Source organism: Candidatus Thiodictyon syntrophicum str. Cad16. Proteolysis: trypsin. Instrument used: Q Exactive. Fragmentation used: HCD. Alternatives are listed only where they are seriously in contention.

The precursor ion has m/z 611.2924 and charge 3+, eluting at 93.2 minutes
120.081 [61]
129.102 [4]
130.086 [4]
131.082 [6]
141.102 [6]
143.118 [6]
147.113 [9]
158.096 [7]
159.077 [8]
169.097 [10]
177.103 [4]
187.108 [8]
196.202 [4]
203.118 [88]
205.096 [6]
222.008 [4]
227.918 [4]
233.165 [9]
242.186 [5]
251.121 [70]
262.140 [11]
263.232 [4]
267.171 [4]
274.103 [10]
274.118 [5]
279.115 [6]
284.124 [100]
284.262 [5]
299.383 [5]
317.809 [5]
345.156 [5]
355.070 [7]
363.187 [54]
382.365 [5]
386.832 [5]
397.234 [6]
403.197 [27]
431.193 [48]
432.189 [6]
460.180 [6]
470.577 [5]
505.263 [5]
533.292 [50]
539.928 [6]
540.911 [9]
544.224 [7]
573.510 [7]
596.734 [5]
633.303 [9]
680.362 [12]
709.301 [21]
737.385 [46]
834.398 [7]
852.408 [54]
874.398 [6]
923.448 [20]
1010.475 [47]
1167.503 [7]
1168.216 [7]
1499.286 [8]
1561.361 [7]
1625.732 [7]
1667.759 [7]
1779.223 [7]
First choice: FMPADFISADGFGITDK, confident, 99%
Modifications: none
Theoretical neutral mass: 1830.8498 Da
Intensity explained: 67%
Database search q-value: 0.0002
Protein: Pyrophosphate--fructose 6-phosphate 1-phosphotransferase (pfp, A0A2K8U3A9)
Observed mass: 1830.855 Da
Fragment assignments: imm. F at 120.081, y1-H2O at 129.102, y1-NH3 at 130.086, internal SA-CO at 131.082, internal PA-CO at 141.102, y1 at 147.113, internal SA at 159.077, internal PA at 169.097, internal GF-CO at 177.103, internal GF at 205.096, a2 at 251.121, y2 at 262.140, internal SAD at 274.103, b2 at 279.115, internal PAD at 284.124, y3 at 363.187, internal PADF at 431.193, y5 at 533.292, b5-H2O at 544.224, y6 at 680.362, b6 at 709.301, y7 at 737.385, y8-H2O at 834.398, y8 at 852.408, y9 at 923.448, y10 at 1010.475